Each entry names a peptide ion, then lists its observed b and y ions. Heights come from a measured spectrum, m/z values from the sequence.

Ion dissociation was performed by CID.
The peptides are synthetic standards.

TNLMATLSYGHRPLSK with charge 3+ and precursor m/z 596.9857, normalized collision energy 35
mz:787.430 int:999 <y14²⁺>
mz:730.888 int:941 <y13²⁺>
mz:665.367 int:833 <y12²⁺>
mz:579.325 int:282 <y10²⁺>
mz:629.849 int:253 <y11²⁺>
mz:216.098 int:153 <b2>
mz:329.182 int:101 <b3>
mz:522.783 int:84 <y9²⁺>
mz:844.451 int:71 <y15²⁺>
mz:778.406 int:61 <b14²⁺>
mz:531.260 int:37 <b5>
mz:745.391 int:34 <b7>
mz:460.222 int:31 <b4>
mz:794.463 int:31 <y7>
mz:479.267 int:29 <y8²⁺>
mz:721.864 int:25 <b13²⁺>
mz:444.282 int:22 <y4>
mz:632.307 int:21 <b6>
mz:673.338 int:19 <b12²⁺>
mz:821.922 int:15 <b15²⁺>
mz:397.735 int:13 <y7²⁺>
mz:369.224 int:12 <y6²⁺>
mz:832.423 int:7 <b8>
mz:737.442 int:6 <y6>
mz:347.229 int:5 <y3>
mz:234.145 int:5 <y2>
mz:957.526 int:3 <y8>
mz:600.383 int:3 <y5>
mz:1044.558 int:2 <y9>
mz:1157.643 int:1 <y10>
mz:1052.508 int:1 <b10>
mz:995.487 int:1 <b9>
mz:1258.690 int:1 <y11>
mz:1442.721 int:1 <b13>

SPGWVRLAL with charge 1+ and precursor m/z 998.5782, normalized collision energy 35
mz:814.493 int:999 <y7>
mz:683.362 int:717 <b6>
mz:867.484 int:648 <b8>
mz:796.446 int:210 <b7>
mz:757.472 int:180 <y6>
mz:527.261 int:164 <b5>
mz:911.546 int:133 <y8>
mz:428.193 int:120 <b4>
mz:571.393 int:85 <y5>
mz:472.324 int:70 <y4>
mz:316.223 int:4 <y3>

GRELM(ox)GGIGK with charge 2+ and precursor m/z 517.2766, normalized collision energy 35
mz:830.419 int:999 <b8>
mz:887.440 int:469 <b9>
mz:204.134 int:442 <y2>
mz:431.261 int:297 <y5>
mz:444.224 int:266 <b9²⁺>
mz:717.335 int:258 <b7>
mz:603.292 int:170 <b5>
mz:820.423 int:156 <y8>
mz:456.257 int:124 <b4>
mz:660.313 int:120 <b6>
mz:317.218 int:98 <y3>
mz:343.172 int:89 <b3>
mz:488.766 int:83 <y9²⁺>
mz:214.130 int:75 <b2>
mz:374.240 int:72 <y4>
mz:691.381 int:72 <y7>
mz:578.297 int:66 <y6>
mz:359.171 int:47 <b7²⁺>
mz:147.113 int:20 <y1>
mz:410.715 int:12 <y8²⁺>
mz:216.134 int:11 <y5²⁺>
mz:346.194 int:4 <y7²⁺>
mz:289.652 int:2 <y6²⁺>

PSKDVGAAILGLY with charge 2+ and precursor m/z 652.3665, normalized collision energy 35
mz:1009.568 int:999 <b11>
mz:839.462 int:626 <b9>
mz:505.287 int:585 <b11²⁺>
mz:952.546 int:583 <b10>
mz:561.830 int:403 <b12²⁺>
mz:726.378 int:293 <b8>
mz:527.282 int:284 <b5>
mz:465.271 int:245 <y4>
mz:578.355 int:179 <y5>
mz:560.324 int:179 <y11²⁺>
mz:991.546 int:150 <y10>
mz:428.214 int:141 <b4>
mz:584.304 int:129 <b6>
mz:295.165 int:114 <y2>
mz:313.187 int:109 <b3>
mz:777.451 int:100 <y8>
mz:1122.652 int:87 <b12>
mz:352.187 int:78 <y3>
mz:420.235 int:65 <b9²⁺>
mz:876.519 int:65 <y9>
mz:476.777 int:53 <b10²⁺>
mz:1119.641 int:40 <y11>
mz:1206.673 int:26 <y12>
mz:720.429 int:21 <y7>
mz:655.341 int:19 <b7>
mz:328.174 int:9 <b7²⁺>
mz:363.693 int:9 <b8²⁺>
mz:185.092 int:2 <b2>
mz:182.081 int:2 <y1>